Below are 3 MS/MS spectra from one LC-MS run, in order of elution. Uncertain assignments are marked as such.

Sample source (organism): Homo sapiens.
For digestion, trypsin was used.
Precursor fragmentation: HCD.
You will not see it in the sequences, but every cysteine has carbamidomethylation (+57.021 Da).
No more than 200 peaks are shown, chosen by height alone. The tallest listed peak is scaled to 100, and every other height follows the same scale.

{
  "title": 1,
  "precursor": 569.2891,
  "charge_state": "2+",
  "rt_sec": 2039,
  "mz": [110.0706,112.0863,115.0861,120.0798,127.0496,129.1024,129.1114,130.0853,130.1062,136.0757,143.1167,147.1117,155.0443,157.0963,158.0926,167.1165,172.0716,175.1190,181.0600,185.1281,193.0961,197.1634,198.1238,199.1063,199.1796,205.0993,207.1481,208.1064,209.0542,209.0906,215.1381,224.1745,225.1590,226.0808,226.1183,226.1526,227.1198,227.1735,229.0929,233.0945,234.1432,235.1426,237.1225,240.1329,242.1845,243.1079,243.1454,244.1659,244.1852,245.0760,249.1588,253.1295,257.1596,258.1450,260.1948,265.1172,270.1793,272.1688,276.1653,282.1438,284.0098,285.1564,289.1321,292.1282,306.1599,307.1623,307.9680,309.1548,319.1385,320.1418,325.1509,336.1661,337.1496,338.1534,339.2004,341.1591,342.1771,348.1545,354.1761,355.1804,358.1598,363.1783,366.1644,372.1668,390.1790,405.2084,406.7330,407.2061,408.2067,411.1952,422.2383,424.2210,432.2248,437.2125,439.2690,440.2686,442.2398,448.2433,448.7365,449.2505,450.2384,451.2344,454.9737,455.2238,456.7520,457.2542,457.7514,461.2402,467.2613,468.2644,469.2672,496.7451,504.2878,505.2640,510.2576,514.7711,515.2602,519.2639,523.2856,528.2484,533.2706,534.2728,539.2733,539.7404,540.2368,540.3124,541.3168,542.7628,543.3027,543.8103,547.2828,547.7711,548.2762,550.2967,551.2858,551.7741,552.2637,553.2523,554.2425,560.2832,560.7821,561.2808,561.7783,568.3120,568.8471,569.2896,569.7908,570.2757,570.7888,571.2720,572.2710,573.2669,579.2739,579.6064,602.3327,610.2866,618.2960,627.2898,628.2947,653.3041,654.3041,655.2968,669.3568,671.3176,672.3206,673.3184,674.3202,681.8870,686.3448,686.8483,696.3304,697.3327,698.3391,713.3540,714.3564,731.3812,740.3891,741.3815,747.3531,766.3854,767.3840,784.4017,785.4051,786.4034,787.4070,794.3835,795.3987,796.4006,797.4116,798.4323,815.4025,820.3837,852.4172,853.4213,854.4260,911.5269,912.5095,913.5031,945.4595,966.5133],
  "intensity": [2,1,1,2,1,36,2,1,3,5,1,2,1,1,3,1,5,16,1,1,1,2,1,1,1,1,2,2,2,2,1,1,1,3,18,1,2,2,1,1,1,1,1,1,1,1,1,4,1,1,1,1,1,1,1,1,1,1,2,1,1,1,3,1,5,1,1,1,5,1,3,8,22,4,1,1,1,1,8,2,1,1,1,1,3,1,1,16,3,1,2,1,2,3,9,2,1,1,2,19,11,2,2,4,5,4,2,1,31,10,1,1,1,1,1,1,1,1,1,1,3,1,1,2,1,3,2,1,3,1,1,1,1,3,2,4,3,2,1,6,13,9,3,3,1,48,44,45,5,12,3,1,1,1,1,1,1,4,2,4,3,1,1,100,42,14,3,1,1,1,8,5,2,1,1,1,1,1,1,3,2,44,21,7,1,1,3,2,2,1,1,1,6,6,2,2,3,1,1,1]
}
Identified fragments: {"671.3176": "y5", "569.2896": "precursor^2+", "569.7908": "precursor^2+ isotope", "784.4017": "y6", "672.3206": "y5 isotope", "467.2613": "b4", "337.1496": "b3-NH3", "785.4051": "y6 isotope", "449.2505": "b4-H2O", "407.2061": "y3", "175.1190": "y1", "673.3184": "y5 2nd isotope", "560.7821": "precursor-NH3^2+", "450.2384": "b4-NH3", "468.2644": "b4 isotope", "561.2808": "precursor-NH3^2+ isotope", "439.2690": "a4", "354.1761": "b3", "336.1661": "y5^2+", "786.4034": "y6 2nd isotope", "560.2832": "precursor-H2O^2+", "456.7520": "y7^2+", "306.1599": "y2", "136.0757": "Imm-Y", "338.1534": "b3-NH3 isotope", "457.2542": "y7^2+ isotope", "653.3041": "y5-H2O", "561.7783": "precursor-NH3^2+ 2nd isotope", "766.3854": "y6-H2O", "674.3202": "y5 3rd isotope", "158.0926": "y1-NH3", "552.2637": "y4-H2O", "390.1790": "y3-NH3", "289.1321": "y2-NH3", "226.0808": "b2", "408.2067": "y3 isotope", "654.3041": "y5-H2O isotope", "550.2967": "b5-H2O", "551.2858": "b5-NH3", "457.7514": "y7^2+ 2nd isotope", "440.2686": "a4 isotope", "767.3840": "y6-H2O isotope", "355.1804": "b3 isotope", "209.0542": "b2-NH3", "469.2672": "b4 2nd isotope", "348.1545": "TYT-H2O internal", "787.4070": "y6 3rd isotope", "215.1381": "LT internal", "233.0945": "TM internal", "237.1225": "TY-CO internal", "448.2433": "y7-NH3^2+", "307.1623": "y2 isotope", "731.3812": "b6", "265.1172": "TY internal", "945.4595": "b8-H2O", "366.1644": "TYT internal", "815.4025": "b7-NH3", "112.0863": "Imm-R-NH3", "713.3540": "b6-H2O", "205.0993": "TM-CO internal", "505.2640": "y8-NH3^2+", "243.1454": "NK internal", "242.1845": "KL internal"}
Sequences that fit:
  [Gln->pyro-Glu]-QNKLTYTMR | 0.99
Mods: cyclisation to pyroglutamate on the N-terminus; Molecular formula: C49H80N14O15S

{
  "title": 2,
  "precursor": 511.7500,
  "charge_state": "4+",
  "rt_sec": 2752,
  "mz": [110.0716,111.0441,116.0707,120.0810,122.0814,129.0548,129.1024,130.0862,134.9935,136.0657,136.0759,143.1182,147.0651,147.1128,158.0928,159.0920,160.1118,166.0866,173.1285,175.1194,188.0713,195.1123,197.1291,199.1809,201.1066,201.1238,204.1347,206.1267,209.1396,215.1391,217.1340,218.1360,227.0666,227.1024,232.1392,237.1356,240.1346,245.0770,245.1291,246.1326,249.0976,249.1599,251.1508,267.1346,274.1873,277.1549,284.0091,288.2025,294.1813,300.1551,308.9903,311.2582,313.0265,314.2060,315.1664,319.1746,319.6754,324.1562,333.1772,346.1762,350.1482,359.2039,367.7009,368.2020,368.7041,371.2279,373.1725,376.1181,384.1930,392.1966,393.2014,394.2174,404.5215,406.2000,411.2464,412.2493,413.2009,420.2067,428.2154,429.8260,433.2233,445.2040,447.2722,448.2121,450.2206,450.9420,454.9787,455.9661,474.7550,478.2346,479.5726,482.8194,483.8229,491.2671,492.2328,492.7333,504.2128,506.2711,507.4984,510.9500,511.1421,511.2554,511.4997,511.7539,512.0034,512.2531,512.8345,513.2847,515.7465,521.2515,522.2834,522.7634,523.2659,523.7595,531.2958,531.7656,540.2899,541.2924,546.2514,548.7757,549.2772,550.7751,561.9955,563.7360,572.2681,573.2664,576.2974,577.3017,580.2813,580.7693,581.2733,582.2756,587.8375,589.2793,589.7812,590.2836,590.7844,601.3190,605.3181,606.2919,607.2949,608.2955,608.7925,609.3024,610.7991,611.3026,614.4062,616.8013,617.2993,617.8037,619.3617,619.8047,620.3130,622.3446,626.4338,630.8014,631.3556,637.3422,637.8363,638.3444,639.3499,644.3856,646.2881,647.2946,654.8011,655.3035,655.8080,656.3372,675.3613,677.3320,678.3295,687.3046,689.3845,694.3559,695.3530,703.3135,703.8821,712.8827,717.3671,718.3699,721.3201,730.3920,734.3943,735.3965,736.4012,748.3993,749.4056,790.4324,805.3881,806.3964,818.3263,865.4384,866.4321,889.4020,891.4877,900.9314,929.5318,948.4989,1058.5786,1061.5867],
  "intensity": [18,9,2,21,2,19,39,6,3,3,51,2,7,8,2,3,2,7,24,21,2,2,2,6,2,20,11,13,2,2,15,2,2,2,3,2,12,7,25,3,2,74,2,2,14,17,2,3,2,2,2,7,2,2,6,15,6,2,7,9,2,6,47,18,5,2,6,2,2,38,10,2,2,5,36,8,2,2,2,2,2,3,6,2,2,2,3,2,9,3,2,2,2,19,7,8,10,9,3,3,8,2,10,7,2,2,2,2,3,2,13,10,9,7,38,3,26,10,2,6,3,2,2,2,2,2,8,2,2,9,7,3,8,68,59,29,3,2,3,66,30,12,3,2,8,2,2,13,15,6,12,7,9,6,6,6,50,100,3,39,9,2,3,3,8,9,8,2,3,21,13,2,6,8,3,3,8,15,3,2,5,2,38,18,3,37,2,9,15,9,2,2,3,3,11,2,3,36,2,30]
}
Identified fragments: {"637.3422": "y5", "367.7009": "y6^2+", "638.3444": "y5 isotope", "734.3943": "y6", "411.2464": "y3", "540.2899": "y4", "120.0810": "Imm-F", "175.1194": "y1", "368.2020": "y6^2+ isotope", "735.3965": "y6 isotope", "110.0716": "Imm-H", "319.1746": "y5^2+", "274.1873": "y2", "522.2834": "y4-H2O", "206.1267": "y3^2+", "541.2924": "y4 isotope", "504.2128": "KEDM internal", "639.3499": "y5 2nd isotope", "620.3130": "y5-NH3", "412.2493": "y3 isotope", "319.6754": "y5^2+ isotope", "373.1725": "KED internal", "368.7041": "y6^2+ 2nd isotope", "736.4012": "y6 2nd isotope", "717.3671": "y6-NH3", "394.2174": "y3-NH3", "546.2514": "y9-H2O^2+", "718.3699": "y6-NH3 isotope", "865.4384": "y7", "433.2233": "y7^2+", "413.2009": "y10^3+", "479.5726": "y12^3+", "376.1181": "EDM internal", "324.1562": "PPE internal", "158.0928": "y1-NH3", "450.2206": "y15^4+"}
Sequences that fit:
  [Acetyl]-FGFVDAQKEDMPPEHVR | 0.90
Mods: acetylation on the N-terminus; Molecular formula: C91H134N24O28S

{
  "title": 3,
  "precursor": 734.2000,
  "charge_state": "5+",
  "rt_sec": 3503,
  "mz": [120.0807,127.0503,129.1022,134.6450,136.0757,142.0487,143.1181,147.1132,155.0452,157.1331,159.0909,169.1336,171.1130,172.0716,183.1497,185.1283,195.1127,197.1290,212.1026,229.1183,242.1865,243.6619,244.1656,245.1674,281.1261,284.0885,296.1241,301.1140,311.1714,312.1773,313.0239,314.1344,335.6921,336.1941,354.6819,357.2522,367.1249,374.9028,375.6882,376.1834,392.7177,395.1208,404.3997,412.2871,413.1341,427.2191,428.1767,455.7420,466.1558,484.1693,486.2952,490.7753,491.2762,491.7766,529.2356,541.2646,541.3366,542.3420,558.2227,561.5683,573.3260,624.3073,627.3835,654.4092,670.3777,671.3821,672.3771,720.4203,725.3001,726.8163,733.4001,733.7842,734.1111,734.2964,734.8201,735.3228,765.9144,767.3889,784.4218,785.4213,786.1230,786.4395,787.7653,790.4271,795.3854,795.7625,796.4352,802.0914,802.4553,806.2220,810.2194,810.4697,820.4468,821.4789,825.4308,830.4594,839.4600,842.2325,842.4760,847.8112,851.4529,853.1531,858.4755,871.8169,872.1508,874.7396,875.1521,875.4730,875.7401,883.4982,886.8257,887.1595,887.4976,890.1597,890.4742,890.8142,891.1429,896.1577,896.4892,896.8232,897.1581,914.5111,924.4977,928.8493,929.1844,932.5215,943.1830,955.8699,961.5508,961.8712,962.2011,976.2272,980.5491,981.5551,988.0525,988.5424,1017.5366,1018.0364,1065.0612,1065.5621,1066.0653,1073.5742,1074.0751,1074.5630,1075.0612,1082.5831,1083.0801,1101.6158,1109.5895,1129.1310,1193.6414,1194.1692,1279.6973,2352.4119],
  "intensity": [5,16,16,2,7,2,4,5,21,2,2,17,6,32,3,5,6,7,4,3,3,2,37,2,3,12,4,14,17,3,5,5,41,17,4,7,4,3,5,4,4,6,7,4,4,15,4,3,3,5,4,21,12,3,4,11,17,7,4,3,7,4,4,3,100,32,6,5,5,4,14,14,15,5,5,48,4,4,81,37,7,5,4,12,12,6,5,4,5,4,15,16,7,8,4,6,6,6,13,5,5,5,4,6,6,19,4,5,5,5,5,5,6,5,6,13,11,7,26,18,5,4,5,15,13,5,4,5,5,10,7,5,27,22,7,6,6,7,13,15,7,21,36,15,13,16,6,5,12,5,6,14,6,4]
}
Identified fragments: {"670.3777": "y6", "784.4218": "y7", "335.6921": "y6^2+", "785.4213": "y7 isotope", "244.1656": "y2", "1074.0751": "b19^2+", "172.0716": "b2", "671.3821": "y6 isotope", "980.5491": "y9", "896.4892": "b24^3+", "981.5551": "y9 isotope", "490.7753": "y9^2+", "155.0452": "b2-NH3", "896.8232": "b24^3+ isotope", "311.1714": "PVN internal", "336.1941": "y6^2+ isotope", "169.1336": "PV-CO internal", "129.1022": "y1-H2O", "928.8493": "b25^3+", "1065.5621": "b19-H2O^2+ isotope", "427.2191": "PSEL internal", "301.1140": "b3", "929.1844": "b25^3+ isotope", "1065.0612": "b19-H2O^2+", "842.4760": "y23^3+", "1109.5895": "y10", "284.0885": "b3-NH3", "491.2762": "y9^2+ isotope", "961.8712": "b26^3+", "197.1290": "PV internal", "962.2011": "b26^3+ isotope", "820.4468": "b22^3+", "1018.0364": "b18^2+ isotope", "573.3260": "y5", "1066.0653": "b19-H2O^2+ 2nd isotope", "357.2522": "y3", "1017.5366": "b18^2+", "171.1130": "AV internal", "1279.6973": "y12", "120.0807": "Imm-F", "484.1693": "b5-NH3", "883.4982": "y8", "185.1283": "IA internal", "314.1344": "PSE internal", "147.1132": "y1", "897.1581": "b24^3+ 2nd isotope", "725.3001": "b7-NH3", "767.3889": "y7-NH3", "428.1767": "NPSE internal", "143.1181": "AV-CO internal", "486.2952": "y4", "212.1026": "NP internal", "392.7177": "y7^2+", "413.1341": "b4-NH3", "765.9144": "b13^2+", "296.1241": "PSE-H2O internal", "491.7766": "y9^2+ 2nd isotope", "242.1865": "LK internal", "312.1773": "PVN internal isotope", "229.1183": "VE internal", "245.1674": "y2 isotope", "157.1331": "IA-CO internal"}
Sequences that fit:
  GNEEAQIFRPLKFN[Deamidated]TTSVIKIAVEPVNPSELPK | 0.50
  GNEEAQ[Deamidated]IFRPLKFNTTSVIKIAVEPVNPSELPK | 0.25
  GNEEAQIFRPLKFNTTSVIKIAVEPVNPSELPK with an M+1 precursor | 0.25